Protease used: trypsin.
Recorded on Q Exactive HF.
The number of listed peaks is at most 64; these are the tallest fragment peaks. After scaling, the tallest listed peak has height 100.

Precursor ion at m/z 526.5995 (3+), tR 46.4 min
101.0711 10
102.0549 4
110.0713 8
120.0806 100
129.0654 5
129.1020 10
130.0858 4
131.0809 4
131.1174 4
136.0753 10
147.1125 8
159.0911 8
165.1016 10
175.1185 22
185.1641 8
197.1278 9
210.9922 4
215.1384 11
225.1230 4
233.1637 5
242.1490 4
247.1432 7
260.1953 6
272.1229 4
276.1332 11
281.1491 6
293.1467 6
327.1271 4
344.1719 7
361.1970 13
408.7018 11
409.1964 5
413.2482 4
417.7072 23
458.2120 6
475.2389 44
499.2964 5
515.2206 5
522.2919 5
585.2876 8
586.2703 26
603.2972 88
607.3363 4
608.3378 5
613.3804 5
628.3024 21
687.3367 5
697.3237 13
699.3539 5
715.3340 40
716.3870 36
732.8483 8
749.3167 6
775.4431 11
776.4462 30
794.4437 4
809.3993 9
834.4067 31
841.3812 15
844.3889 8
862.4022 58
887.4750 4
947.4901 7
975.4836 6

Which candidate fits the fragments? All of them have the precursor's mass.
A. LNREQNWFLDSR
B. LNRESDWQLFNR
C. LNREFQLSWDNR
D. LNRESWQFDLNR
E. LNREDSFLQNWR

Candidate E. Matches among the b and y ions: 2 for A, 3 for B, 2 for C, 2 for D and 10 for E.

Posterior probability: 99%
Assigned peaks:
mz,ion
101.0711,imm Q
102.0549,imm E
120.0806,imm F
159.0911,imm W
175.1185,y1
242.1490,int LQ
344.1719,y2-NH3
361.1970,y2
458.2120,y3-NH3
475.2389,y3
515.2206,int NRED
585.2876,y4-H2O
586.2703,y4-NH3
603.2972,y4
628.3024,b5
687.3367,a6
697.3237,b6-H2O
699.3539,y5-NH3
715.3340,b6
716.3870,y5
732.8483,y11++
834.4067,a7
844.3889,b7-H2O
862.4022,b7
947.4901,a8
975.4836,b8